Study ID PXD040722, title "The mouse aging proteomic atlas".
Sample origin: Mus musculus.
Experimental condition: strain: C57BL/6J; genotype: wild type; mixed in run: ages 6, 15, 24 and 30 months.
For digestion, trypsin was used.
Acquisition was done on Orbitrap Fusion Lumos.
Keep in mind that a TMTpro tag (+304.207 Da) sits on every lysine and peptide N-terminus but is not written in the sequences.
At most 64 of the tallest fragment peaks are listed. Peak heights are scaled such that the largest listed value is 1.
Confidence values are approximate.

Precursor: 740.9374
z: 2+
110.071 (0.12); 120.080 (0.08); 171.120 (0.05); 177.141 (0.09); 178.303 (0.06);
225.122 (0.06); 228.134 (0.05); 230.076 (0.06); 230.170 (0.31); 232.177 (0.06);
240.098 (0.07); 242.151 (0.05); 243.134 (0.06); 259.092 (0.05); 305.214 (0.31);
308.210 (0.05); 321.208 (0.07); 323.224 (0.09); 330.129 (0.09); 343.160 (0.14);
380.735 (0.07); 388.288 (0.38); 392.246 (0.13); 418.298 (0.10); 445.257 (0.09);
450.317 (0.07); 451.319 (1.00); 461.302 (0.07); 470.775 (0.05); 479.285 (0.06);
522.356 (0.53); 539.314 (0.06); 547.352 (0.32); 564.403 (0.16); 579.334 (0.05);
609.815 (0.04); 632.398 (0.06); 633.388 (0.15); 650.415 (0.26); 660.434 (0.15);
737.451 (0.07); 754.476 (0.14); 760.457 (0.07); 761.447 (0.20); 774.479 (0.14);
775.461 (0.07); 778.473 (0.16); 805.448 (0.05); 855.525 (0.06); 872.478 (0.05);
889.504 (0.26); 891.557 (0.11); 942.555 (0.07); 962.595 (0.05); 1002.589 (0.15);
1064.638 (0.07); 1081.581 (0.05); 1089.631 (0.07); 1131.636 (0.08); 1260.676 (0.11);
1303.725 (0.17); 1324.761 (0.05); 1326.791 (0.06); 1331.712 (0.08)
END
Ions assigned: 451.319 [y1]; 564.403 [y2]; 855.525 [y5]; 1002.589 [y6]; 1089.631 [y7]; 392.246 [b1]; 120.080 [F immonium]; 305.214 [intact tag]
ID: SSFGSFLK
Match confidence: 0.98
Modified residues: only the fixed ones
Monoisotopic mass: 1479.8583 Da
Mass error: +1.3 ppm
Share of listed intensity explained: 24%
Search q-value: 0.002
Species: Mus musculus
Observed mass: 1479.860 Da
Residues whose order the peaks leave open: G4-F6